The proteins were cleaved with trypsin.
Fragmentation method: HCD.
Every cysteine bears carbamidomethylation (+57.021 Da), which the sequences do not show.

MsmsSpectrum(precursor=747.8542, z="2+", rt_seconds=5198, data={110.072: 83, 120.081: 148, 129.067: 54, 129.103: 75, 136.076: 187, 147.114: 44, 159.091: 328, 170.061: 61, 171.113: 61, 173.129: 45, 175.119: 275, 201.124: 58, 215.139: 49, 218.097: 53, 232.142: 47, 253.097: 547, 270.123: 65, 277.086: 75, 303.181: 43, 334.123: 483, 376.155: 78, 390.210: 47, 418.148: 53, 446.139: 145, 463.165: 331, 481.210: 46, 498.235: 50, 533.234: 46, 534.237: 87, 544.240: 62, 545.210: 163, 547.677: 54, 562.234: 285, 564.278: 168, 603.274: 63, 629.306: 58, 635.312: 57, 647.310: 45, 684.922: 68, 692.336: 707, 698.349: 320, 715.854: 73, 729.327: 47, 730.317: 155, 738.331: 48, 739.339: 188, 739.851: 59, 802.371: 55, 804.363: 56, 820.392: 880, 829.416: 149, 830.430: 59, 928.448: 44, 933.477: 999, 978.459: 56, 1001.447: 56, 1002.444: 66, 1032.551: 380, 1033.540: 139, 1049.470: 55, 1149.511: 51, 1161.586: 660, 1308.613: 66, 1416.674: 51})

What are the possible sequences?
WM[+15.9949]EVIQGASSSAGR [0.99]

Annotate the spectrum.
175.119 (y1 +R); 232.142 (y2 +G); 303.181 (y3 +A); 390.210 (y4 +S); 564.278 (y6 +SS); 635.312 (y7 +A); 692.336 (y8 +G); 820.392 (y9 +Q); 933.477 (y10 +I); 1032.551 (y11 +V); 1161.586 (y12 +E); 1308.613 (y13 +M[+15.9949]); 334.123 (b2 +WM[+15.9949]); 463.165 (b3 +E); 562.234 (b4 +V); 270.123 (b2-CH4SO); 498.235 (b4-CH4SO); 1001.447 (b9-NH3); 534.237 (a4); 715.854 (prec-CH4SO^2); 739.339 (prec-NH3^2); 129.067 (internal-GA); 277.086 (internal-M[+15.9949]E); 376.155 (internal-M[+15.9949]EV); 159.091 (W immonium); 1002.444 (b9-NH3 iso1)

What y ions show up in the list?
y1, y2, y3, y4, y6, y7, y8, y9, y10, y11, y12 and y13.